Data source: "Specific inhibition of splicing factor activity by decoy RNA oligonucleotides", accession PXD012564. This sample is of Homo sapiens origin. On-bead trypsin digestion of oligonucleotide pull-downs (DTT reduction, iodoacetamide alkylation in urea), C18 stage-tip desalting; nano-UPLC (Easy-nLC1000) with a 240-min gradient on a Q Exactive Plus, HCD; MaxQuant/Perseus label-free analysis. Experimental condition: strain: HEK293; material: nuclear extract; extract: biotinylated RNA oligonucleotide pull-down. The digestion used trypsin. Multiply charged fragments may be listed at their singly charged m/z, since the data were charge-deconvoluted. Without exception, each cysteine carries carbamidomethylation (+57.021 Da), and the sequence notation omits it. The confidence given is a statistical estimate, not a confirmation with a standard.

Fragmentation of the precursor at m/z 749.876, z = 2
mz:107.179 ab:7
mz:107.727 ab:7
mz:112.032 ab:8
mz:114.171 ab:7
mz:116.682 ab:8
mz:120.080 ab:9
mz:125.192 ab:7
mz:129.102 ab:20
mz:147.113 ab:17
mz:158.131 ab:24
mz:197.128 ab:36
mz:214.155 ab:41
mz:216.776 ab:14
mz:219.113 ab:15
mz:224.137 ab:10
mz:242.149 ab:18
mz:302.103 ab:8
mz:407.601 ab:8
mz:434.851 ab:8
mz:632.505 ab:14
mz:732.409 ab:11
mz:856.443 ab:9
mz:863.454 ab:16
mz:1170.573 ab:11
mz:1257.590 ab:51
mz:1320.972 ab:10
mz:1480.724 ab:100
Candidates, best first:
  QLSGSYMETLIEK: fairly confident
Elemental formula: C65H107N15O23S
Matched intensity: 40%
Cleavages seen: 5 of 12
Source protein: Probable helicase with zinc finger domain (HELZ, P42694)
Taxon: Homo sapiens
Neutral mass: 1497.737 Da
Residues whose order the peaks leave open: Q1-L2, G4-Y6, E8-E12
Fragment annotation: 1257.59 [y11]; 214.16 [a2]; 129.10 [y1-H2O]; 242.15 [b2]; 147.11 [y1]; 863.45 [y7]; 1170.57 [y10]; 732.41 [y6]; 224.14 [b2-H2O]